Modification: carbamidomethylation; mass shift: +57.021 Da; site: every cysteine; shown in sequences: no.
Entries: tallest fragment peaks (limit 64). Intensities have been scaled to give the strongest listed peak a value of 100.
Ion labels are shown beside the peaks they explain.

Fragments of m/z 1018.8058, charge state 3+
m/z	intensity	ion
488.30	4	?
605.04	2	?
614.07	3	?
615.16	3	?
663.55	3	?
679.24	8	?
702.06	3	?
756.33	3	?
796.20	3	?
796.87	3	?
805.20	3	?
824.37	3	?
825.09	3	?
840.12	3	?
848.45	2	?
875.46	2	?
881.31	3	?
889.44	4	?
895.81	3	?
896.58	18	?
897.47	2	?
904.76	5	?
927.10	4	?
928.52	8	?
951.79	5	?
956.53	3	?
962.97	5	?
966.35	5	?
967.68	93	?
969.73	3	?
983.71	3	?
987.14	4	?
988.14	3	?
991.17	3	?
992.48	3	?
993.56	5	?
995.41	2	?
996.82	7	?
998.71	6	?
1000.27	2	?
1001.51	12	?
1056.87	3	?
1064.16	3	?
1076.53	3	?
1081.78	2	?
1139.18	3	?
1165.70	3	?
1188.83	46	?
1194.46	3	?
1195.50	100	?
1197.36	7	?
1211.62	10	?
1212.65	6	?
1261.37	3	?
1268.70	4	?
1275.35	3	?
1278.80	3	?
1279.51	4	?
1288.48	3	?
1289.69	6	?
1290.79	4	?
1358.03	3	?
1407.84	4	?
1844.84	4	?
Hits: none found
Precursor neutral mass: 3053.396 Da

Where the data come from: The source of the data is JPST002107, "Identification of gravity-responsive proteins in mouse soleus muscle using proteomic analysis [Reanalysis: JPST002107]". Species of origin: Mus musculus. Recorded for this sample: strain: C57BL/6J; material: soleus muscle; treatment: hypergravity. The digestion used trypsin. Instrument for these spectra: LTQ Orbitrap Elite. Fragments were measured at unit resolution, so match them within 0.5 m/z.